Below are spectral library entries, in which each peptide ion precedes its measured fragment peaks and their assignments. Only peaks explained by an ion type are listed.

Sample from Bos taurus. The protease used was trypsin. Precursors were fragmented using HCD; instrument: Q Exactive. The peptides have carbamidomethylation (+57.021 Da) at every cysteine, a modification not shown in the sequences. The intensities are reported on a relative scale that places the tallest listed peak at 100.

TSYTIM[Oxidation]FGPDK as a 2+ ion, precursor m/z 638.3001
• 147.113 — 24.5 y1
• 161.092 — 55.6 a2
• 171.076 — 5.7 b2-H2O
• 187.144 — 100.0 int. TI-CO
• 189.087 — 50.4 b2
• 215.138 — 24.8 int. TI
• 237.122 — 14.8 int. YT-CO
• 247.110 — 8.4 int. YT-H2O
• 265.118 — 16.8 int. YT
• 334.139 — 33.6 b3-H2O
• 352.150 — 8.0 b3
• 359.192 — 24.5 y3
• 412.204 — 7.2 y7(2+)
• 416.213 — 38.6 y4
• 435.186 — 17.9 b4-H2O
• 453.199 — 10.1 b4
• 544.259 — 17.1 y9(2+)
• 548.269 — 6.1 b5-H2O
• 563.282 — 42.5 y5
• 578.767 — 6.2 y10-H2O(2+)
• 629.298 — 8.8 prec-H2O(2+)
• 646.320 — 23.1 y6-CH4SO
• 710.316 — 62.7 y6
• 823.401 — 60.3 y7
• 860.450 — 47.1 y8-CH4SO
• 906.432 — 6.0 y8-H2O
• 924.448 — 97.7 y8
• 1023.515 — 42.2 y9-CH4SO
• 1069.511 — 8.4 y9-H2O
• 1087.512 — 66.6 y9
• 1174.544 — 8.7 y10
Match confidence: firm, 99%

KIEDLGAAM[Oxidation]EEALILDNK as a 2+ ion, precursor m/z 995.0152
• 147.114 — 16.5 y1
• 244.129 — 15.2 y2-NH3
• 261.155 — 65.0 y2
• 371.232 — 22.2 b3
• 376.183 — 38.2 y3
• 473.236 — 45.5 b9(2+)
• 486.256 — 32.7 b4
• 489.268 — 80.3 y4
• 599.337 — 25.2 b5
• 602.351 — 27.4 y5
• 637.802 — 15.7 b12(2+)
• 727.398 — 22.2 b7
• 927.467 — 39.2 b9-H2O
• 963.021 — 100.0 prec-CH4SO(2+)
• 985.995 — 22.5 prec-H2O(2+)
• 986.512 — 17.2 prec-NH3(2+)
• 1262.637 — 16.9 y11
• 1274.615 — 19.2 b12
• 1390.674 — 29.4 y13
• 1500.782 — 27.8 b14
• 1728.842 — 25.3 b16
Match confidence: firm, 99%